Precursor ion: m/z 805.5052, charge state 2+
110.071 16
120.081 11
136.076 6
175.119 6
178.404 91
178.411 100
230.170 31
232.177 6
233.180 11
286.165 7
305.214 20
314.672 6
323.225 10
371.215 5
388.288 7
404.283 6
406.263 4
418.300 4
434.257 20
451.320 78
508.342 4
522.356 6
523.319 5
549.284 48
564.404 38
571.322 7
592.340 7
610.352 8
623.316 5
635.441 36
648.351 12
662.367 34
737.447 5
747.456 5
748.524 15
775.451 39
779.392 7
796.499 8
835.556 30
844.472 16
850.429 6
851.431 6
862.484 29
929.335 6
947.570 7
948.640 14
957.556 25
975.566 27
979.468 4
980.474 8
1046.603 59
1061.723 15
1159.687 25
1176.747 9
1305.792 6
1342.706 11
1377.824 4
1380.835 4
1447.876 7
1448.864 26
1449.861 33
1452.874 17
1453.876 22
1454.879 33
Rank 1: [TMTpro]-EDLLSLAIK[TMTpro]
Reliability: 99%
Competing matches: none
Calculated mass: 1608.9948 Da
Matched intensity: 51%
Protein: Lysosomal-trafficking regulator (LYST, Q99698)
Taxon: Homo sapiens
Precursor neutral mass: 1608.996 Da
Assignments: y1+ (451.320); b7+ (1046.603); b2+ (549.284); b4+ (775.451); y2+ (564.404); y3+ (635.441); b3+ (662.367); y5+ (835.556); b5+ (862.484); b6+ (975.566); b8+ (1159.687); b6-H2O+ (957.556); whole tag (305.214); b1+ (434.257); b5-H2O+ (844.472); y4+ (748.524); y7+ (1061.723); y6+ (948.640); y8+ (1176.747); parent-H2O++ (796.499); a6+ (947.570); y7-H2O++ (522.356); a4+ (747.456); a1+ (406.263)

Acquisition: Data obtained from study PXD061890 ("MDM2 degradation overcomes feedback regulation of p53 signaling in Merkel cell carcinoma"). Species: Homo sapiens. Peptides were generated by digestion with trypsin. MS instrument: Orbitrap Fusion Lumos | fragmentation: HCD.